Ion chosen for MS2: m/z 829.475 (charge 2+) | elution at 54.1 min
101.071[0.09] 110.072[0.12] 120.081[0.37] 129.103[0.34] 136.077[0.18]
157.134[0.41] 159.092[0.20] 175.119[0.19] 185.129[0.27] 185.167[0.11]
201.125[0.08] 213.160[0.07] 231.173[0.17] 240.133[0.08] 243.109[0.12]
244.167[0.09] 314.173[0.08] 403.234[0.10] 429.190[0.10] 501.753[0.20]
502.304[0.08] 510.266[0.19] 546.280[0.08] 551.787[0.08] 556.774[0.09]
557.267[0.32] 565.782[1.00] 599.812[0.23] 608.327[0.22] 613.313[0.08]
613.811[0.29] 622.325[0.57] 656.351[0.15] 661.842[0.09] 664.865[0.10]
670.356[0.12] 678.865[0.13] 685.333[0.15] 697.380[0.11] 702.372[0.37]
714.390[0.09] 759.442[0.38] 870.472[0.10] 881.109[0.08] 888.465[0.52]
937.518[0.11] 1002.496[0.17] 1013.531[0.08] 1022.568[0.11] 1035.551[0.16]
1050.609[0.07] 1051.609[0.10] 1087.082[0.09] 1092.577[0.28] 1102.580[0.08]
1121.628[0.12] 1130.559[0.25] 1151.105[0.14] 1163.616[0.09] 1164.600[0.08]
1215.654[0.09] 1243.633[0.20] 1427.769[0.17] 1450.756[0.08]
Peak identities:
565.782 b9(2+)
622.325 b10(2+)
888.465 b7
702.372 b6
120.081 imm. F
557.267 b9-NH3(2+)
613.811 b10-NH3(2+)
1130.559 b9
501.753 b8(2+)
159.092 imm. W
1243.633 b10
1427.769 b12
1002.496 b8
231.173 y2
678.865 b11(2+)
243.109 internal NQ
670.356 b11-NH3(2+)
429.190 internal WNQ
714.390 b12(2+)
1215.654 a10
556.774 b9-H2O(2+)
101.071 a1
613.313 b10-H2O(2+)
546.280 b4
213.160 y2-H2O
Interpretation: QRFNGVWNQLLALV
Posterior probability: 90%
Other candidates: nothing close
Modifications: none | Calculated mass: 1656.9100 Da | Intensity explained: 51% | Bond coverage: 8 of 13 | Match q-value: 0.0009
Another precursor seems to contribute: AIEEPLRQIASNAGFEGSIVVER, charge 3, m/z 829.12; its peaks: y1 175.119, b2 185.129, b3 314.173, y3 403.234, y4 502.304, y7 759.442, b8 937.518, y9 1035.551, b9 1050.609, y10 1092.577, y11 1163.616

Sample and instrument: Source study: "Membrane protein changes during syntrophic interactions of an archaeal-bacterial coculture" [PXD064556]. Species in the dataset: Nitratidesulfovibrio vulgaris str. Hildenborough and Methanococcus maripaludis S2. The digesting enzyme was trypsin. Acquisition: HCD on Orbitrap Exploris 480.